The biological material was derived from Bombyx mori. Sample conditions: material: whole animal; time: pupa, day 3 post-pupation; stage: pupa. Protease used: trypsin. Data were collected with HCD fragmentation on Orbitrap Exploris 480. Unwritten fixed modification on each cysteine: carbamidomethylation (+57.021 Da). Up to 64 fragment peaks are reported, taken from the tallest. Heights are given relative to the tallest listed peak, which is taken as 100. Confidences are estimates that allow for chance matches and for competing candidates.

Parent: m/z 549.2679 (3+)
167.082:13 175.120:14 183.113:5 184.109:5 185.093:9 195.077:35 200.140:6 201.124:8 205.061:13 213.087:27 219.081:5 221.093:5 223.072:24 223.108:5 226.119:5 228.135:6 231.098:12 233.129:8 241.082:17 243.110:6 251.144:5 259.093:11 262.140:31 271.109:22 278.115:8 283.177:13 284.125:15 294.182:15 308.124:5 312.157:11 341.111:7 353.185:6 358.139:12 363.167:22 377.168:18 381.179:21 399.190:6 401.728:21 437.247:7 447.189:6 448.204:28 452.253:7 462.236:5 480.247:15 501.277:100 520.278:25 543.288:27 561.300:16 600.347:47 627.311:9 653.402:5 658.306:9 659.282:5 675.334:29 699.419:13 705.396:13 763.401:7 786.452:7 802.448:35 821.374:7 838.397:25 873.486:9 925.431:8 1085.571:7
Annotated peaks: y2 +FK 294.182, y4 +PE 520.278, y6 +GK 705.396, y7 +P 802.448, y7²⁺ 401.728, y8 +A 873.486, y8²⁺ 437.247, y10 +PD 1085.571, y10²⁺ 543.288, y12-H2O²⁺ 627.311, b2-NH3 195.077, b3-NH3 358.139, a2 184.109, int. APG 226.119, int. PGK 283.177, int. GEP 284.125, int. PDAP 381.179, int. PYGE 447.189
Peptide call: NPYGEPDAPGKPEFK, probability 0.90
Chemical formula: C75H108N18O24
Backbone bonds with an ion: 6 of 14
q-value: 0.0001
Protein's organism: Bombyx mori
Order taken from the database: N1-E5, P6-D7, G10-K11, P12-E13, F14-K15